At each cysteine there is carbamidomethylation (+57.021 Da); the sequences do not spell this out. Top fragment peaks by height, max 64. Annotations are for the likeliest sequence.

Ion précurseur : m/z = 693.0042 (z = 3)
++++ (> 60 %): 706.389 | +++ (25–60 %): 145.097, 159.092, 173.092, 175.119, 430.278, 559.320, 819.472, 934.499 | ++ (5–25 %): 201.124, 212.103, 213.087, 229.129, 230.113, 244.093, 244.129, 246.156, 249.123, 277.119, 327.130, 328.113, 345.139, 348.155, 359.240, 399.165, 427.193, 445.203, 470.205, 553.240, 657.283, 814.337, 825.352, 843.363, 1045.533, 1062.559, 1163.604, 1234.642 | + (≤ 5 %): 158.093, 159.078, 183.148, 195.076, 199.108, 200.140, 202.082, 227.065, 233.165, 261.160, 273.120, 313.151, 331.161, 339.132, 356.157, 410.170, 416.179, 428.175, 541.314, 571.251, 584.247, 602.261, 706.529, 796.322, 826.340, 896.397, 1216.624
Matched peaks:
y1 +R: 175.119
y2 +A: 246.156
y3 +I: 359.240
y4 +A: 430.278
y5 +E: 559.320
y6 +F: 706.389
y7 +L: 819.472
y8 +D: 934.499
y9 +Q: 1062.559
y10 +T: 1163.604
y11 +A: 1234.642
b2 +TA: 173.092
b3 +A: 244.129
b4 +S: 331.161
b5 +N: 445.203
b7 +PD: 657.283
b8 +W: 843.363
y1-NH3: 158.093
y2-NH3: 229.129
y5-H2O: 541.314
y9-NH3: 1045.533
y11-H2O: 1216.624
b4-H2O: 313.151
b5-H2O: 427.193
b5-NH3: 428.175
b8-H2O: 825.352
b8-NH3: 826.340
b9-H2O: 896.397
a2: 145.097
int(AS): 159.078
int(SN): 202.082
int(NP): 212.103
int(PD): 213.087
int(TQ): 230.113
int(LF-CO): 233.165
int(QD): 244.093
int(FE-CO): 249.123
int(LF): 261.160
int(ASN): 273.120
int(FE): 277.119
int(NPD): 327.130
int(TQD): 345.139
int(FEA): 348.155
int(PDW): 399.165
int(ATQD): 416.179
int(PDWA): 470.205
int(PDWAT): 571.251
immonium W: 159.092
What it could be:
1) TAASNPDWATQDLFEAIAR, 99%
Modifications: none
Calculated monoisotopic mass: 2075.9912 Da
Matched intensity: 92%
Backbone bonds with an ion: 16 of 18
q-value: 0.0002
Precursor neutral mass: 2075.991 Da
Order not fixed by the main ion series: T1-A2, P6-D7

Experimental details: The sample originates from Verticillium dahliae JR2. The sample: strain: JR2; material: mycelium; medium: potato dextrose medium; time: 5 days growth; extract: GFP-Trap pull-down eluate. The sample was digested using trypsin. For these measurements the instrument was Q Exactive HF. Fragments with a clear isotope pattern were recalculated as singly charged ions.